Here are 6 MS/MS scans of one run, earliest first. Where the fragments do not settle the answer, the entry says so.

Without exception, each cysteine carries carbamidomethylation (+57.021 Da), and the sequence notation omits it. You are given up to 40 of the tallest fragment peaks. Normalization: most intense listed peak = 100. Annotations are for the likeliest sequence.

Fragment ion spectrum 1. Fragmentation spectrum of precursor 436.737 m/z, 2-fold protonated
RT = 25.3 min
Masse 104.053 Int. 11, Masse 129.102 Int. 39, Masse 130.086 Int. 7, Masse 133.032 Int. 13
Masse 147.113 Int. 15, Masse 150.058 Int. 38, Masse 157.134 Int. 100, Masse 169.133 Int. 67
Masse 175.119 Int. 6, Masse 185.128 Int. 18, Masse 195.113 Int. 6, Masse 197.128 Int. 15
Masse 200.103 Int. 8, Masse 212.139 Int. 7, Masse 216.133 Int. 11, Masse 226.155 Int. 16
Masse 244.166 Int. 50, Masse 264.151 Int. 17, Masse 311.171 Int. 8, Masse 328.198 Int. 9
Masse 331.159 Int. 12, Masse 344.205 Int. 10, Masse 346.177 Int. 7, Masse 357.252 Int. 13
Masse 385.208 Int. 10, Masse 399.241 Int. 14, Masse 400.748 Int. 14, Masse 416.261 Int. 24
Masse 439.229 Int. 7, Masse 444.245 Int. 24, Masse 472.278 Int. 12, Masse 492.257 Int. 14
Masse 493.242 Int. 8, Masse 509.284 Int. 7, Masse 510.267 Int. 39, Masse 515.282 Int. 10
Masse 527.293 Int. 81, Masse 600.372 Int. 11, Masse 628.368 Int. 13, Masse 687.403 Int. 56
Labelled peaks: {"imm. M": 104.053, "y(1)": 150.058, "b(5)++": 264.151, "b(3)-NH3": 311.171, "b(3)": 328.198, "y(3)": 346.177, "b(5)-H2O": 509.284, "b(5)-NH3": 510.267, "b(5)": 527.293}
Candidate peptides: {"KAQAQPVM": 0.98}

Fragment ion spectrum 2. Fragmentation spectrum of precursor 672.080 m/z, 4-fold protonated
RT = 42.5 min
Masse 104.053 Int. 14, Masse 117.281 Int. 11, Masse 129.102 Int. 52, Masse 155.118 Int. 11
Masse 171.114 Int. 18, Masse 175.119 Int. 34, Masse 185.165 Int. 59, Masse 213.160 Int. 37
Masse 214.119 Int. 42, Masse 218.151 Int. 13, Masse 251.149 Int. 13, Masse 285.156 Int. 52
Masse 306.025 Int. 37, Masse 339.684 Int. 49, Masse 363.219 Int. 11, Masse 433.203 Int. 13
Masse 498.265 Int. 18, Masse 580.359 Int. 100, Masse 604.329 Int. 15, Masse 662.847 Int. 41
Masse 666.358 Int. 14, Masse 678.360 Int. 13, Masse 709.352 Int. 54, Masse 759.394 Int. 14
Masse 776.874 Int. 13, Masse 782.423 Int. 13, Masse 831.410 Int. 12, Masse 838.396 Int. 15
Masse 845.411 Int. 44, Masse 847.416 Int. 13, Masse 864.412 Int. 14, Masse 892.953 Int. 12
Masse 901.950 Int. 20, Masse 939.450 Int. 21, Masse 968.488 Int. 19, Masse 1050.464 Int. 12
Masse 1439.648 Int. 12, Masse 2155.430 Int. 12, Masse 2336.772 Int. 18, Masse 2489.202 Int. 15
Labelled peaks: {"imm. M": 104.053, "y(1)-H2O": 129.102, "b(2)": 214.119, "y(2)": 218.151, "b(3)": 285.156, "y(6)-NH3++": 339.684, "b(5)": 498.265, "y(5)": 580.359, "b(7)-H2O": 678.360, "y(7)": 782.423, "y(8)": 968.488}
Candidate peptides: {"VNAVNPTVVM[+15.9949]TSMGQATWSDPHKAK": 0.50, "VNAVNPTVVMTSM[+15.9949]GQATWSDPHKAK": 0.40}
Positional isomers that this scan does not fully resolve.

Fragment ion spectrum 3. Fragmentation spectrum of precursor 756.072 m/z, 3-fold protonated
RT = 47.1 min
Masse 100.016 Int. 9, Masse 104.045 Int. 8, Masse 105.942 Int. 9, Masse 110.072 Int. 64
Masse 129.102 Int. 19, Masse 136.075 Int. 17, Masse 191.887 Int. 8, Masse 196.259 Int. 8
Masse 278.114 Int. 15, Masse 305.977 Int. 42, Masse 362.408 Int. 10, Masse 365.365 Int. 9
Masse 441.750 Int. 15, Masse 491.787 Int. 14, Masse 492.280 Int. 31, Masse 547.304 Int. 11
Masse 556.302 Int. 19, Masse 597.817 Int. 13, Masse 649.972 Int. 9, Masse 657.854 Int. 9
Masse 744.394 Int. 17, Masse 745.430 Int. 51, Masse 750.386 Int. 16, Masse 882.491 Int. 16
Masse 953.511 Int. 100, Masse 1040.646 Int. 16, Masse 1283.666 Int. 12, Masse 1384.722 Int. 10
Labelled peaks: {"imm. H": 110.072, "imm. Y": 136.075, "b(7)++": 441.750, "b(8)++": 492.280, "b(9)-H2O++": 547.304, "b(9)++": 556.302, "b(10)-H2O++": 597.817, "b(6)": 745.430, "prec-NH3+++": 750.386, "b(7)": 882.491, "y(7)": 953.511, "y(10)": 1283.666, "y(11)": 1384.722}
Candidate peptides: {"IRLQAYHTQTTPLIEYYR": 0.90}

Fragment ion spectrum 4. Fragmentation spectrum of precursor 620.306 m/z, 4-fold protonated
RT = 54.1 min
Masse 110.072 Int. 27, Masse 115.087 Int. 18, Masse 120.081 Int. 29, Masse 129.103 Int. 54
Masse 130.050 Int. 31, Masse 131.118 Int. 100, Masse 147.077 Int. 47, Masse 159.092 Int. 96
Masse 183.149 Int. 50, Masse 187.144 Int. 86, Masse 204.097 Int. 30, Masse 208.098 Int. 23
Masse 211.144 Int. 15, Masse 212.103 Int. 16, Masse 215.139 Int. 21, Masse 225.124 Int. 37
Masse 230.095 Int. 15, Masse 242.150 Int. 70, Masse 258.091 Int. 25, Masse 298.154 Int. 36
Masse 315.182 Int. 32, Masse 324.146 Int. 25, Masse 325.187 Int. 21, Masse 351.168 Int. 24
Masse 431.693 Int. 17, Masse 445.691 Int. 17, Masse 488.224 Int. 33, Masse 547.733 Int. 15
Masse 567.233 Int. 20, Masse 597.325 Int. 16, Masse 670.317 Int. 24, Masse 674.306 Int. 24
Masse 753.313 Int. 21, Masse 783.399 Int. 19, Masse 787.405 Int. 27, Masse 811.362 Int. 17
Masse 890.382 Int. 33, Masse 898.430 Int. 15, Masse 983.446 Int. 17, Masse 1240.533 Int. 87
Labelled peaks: {"imm. H": 110.072, "imm. F": 120.081, "y(1)-NH3": 130.050, "y(1)": 147.077, "imm. W": 159.092, "PI-CO internal": 183.149, "TI-CO internal": 187.144, "y(2)": 204.097, "PI internal": 211.144, "TI internal": 215.139, "b(2)-NH3": 225.124, "PC-CO internal": 230.095, "b(2)": 242.150, "PC internal": 258.091, "WK internal": 315.182, "HW internal": 324.146, "b(3)-H2O": 325.187, "y(3)": 351.168, "y(4)": 488.224, "PCTAH internal": 567.233, "y(5)": 674.306, "PCTAHW internal": 753.313, "y(6)": 811.362, "y(8)": 983.446, "y(10)": 1240.533}
Candidate peptides: {"LQTIWKEEPIPCTAHWHFGQ": 0.90}

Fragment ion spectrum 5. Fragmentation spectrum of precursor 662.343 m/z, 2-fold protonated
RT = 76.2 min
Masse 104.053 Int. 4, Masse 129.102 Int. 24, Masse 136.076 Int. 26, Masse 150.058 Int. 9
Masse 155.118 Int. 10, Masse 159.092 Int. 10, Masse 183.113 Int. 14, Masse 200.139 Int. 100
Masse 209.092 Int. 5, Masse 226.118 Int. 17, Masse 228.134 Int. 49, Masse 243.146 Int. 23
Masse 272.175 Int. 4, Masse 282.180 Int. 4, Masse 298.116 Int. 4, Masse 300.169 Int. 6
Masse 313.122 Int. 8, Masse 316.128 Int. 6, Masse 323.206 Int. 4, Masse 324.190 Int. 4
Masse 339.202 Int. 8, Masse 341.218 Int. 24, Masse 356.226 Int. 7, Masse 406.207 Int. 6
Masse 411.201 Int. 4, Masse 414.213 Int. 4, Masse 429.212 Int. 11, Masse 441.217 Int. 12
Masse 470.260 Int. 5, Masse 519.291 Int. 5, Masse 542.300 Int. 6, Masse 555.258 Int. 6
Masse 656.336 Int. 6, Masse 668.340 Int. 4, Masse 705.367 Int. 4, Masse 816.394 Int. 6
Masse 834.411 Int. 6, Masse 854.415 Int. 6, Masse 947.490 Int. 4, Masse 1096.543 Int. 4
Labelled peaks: {"imm. M": 104.053, "imm. Y": 136.076, "y(1)": 150.058, "imm. W": 159.092, "a(2)": 200.139, "b(2)": 228.134, "NK internal": 243.146, "WL-CO internal": 272.175, "EW-H2O internal": 298.116, "WL internal": 300.169, "y(2)": 313.122, "EW internal": 316.128, "b(3)-H2O": 323.206, "b(3)-NH3": 324.190, "b(3)": 341.218, "LNK internal": 356.226, "NKY internal": 406.207, "IEW-H2O internal": 411.201, "WLN internal": 414.213, "IEW internal": 429.212, "y(3)": 441.217, "b(4)": 470.260, "LNKY internal": 519.291, "LIEW internal": 542.300, "y(4)": 555.258, "b(5)": 656.336, "y(5)": 668.340, "y(6)": 854.415, "y(8)": 1096.543}
Candidate peptides: {"NLIEWLNKYM": 0.99}

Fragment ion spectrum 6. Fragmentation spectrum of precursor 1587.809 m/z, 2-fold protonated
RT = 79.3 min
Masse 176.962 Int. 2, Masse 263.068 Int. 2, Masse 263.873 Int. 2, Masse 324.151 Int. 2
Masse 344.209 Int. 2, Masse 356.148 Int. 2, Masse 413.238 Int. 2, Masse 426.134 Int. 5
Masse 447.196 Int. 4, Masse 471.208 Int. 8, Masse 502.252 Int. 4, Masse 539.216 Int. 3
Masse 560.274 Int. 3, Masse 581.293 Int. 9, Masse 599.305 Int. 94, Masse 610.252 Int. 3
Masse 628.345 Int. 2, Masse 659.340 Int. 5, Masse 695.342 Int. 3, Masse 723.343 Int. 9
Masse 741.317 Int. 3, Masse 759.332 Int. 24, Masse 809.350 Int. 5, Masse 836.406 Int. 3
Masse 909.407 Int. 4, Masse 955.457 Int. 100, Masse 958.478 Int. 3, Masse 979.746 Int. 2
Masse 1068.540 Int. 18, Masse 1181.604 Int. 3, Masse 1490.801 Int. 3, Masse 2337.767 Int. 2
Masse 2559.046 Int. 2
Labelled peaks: {"DM[+15.9949] internal": 263.068, "b(4)": 413.238, "DM[+15.9949]Y internal": 426.134, "y(4)": 502.252, "IDM[+15.9949]Y internal": 539.216, "b(5)": 560.274, "y(5)-H2O": 581.293, "y(5)": 599.305, "b(6)-CH4SO": 659.340, "a(6)": 695.342, "b(6)": 723.343, "y(6)-H2O": 741.317, "y(6)": 759.332, "y(8)": 955.457, "y(9)": 1068.540, "y(10)": 1181.604}
Candidate peptides: {"ALIDM[+15.9949]YIEGIADLGEM[+15.9949]ILLLPVCPPEEK": 0.90}

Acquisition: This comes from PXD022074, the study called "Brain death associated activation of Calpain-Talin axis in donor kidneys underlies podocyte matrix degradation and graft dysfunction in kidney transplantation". Species: Homo sapiens. The sample: run type: fraction series; material: kidney cortex biopsy, pooled; fraction: gel slice 19. Digestion: trypsin. Spectrometer: Q Exactive HF.